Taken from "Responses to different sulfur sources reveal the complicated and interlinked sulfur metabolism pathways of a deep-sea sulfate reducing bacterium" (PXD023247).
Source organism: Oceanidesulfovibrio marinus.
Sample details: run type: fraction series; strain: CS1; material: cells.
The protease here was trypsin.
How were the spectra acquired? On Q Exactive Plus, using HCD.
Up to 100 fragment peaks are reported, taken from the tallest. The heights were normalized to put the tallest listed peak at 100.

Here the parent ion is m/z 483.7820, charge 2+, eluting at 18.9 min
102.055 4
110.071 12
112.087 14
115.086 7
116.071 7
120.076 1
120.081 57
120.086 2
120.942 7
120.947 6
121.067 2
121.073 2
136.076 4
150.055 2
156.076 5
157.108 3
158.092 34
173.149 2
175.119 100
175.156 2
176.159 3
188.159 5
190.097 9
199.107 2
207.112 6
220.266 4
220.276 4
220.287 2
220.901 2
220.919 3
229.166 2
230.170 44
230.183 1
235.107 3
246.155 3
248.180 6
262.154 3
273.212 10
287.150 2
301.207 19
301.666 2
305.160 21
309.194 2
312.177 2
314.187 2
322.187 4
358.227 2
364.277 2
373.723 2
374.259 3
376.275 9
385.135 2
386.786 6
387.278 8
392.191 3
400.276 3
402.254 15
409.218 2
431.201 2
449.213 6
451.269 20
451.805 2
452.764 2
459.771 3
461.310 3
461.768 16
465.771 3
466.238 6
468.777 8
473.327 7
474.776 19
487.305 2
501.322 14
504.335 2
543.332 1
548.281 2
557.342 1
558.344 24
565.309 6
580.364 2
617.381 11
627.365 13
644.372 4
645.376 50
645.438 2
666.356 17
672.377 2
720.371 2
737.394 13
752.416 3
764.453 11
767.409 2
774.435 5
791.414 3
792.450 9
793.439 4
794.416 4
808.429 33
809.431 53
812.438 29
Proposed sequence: [TMT6plex]-ATVGSFR - very high
Molecular formula: C40[13C]4H72N11[15N]O12 | Mass error: -0.3 ppm | Explained intensity: 59% | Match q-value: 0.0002 | Residues whose order the peaks leave open: none
Peak labels: 112.09 -> imm(R-NH3), 120.08 -> imm(F), 157.11 -> y1-H2O, 158.09 -> y1-NH3, 175.12 -> y1, 207.11 -> int(SF-CO), 230.17 -> intact tag, 235.11 -> int(SF), 273.21 -> a1, 301.21 -> b1, 305.16 -> y2-NH3, 322.19 -> y2, 374.26 -> a2, 392.19 -> y3-NH3, 402.25 -> b2, 409.22 -> y3, 449.21 -> y4-NH3, 466.24 -> y4, 473.33 -> a3, 474.78 -> precursor-H2O^2+, 501.32 -> b3, 548.28 -> y5-NH3, 558.34 -> b4, 565.31 -> y5, 617.38 -> a5, 627.37 -> b5-H2O, 645.38 -> b5, 666.36 -> y6, 764.45 -> a6, 774.44 -> b6-H2O, 792.45 -> b6